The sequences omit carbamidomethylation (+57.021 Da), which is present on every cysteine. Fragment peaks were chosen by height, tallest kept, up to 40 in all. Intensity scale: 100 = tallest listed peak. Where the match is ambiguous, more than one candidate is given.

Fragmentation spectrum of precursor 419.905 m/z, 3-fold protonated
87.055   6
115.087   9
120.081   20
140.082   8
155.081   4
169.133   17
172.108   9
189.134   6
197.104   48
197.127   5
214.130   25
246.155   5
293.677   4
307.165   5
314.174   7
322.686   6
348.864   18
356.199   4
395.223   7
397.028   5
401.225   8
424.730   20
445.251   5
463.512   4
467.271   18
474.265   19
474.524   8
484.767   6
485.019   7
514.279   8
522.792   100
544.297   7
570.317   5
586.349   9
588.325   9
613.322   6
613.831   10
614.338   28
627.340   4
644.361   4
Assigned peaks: 189.134 y1 | 246.155 y2 | 644.361 y5 | 322.686 y5^2+ | 424.730 y7^2+ | 474.265 y8^2+ | 522.792 y9^2+ | 348.864 y9^3+ | 214.130 b2 | 467.271 b5 | 614.338 b6 | 356.199 b7^2+ | 172.108 y1-17 | 627.340 y5-17 | 314.174 y5-17^2+ | 514.279 y9-17^2+ | 197.104 b2-17 | 169.133 internal PV-28 | 197.127 internal PV | 120.081 Imm-F
Possible identities:
#1 GRPVGFPMR(me)GR(me) (0.85)
Matched intensity: 74%
Bonds covered: 8 of 10
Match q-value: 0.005
From protein: Heterogeneous nuclear ribonucleoprotein K (HNRNPK, P61978)
Protein positions: 248-258
Taxon: Homo sapiens
Order not shown by the fragments: G1-R2, M8-R9

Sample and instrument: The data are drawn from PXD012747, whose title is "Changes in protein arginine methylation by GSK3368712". The sample was prepared from Homo sapiens. Enzymatic digestion was performed using trypsin. The fragments were produced by HCD.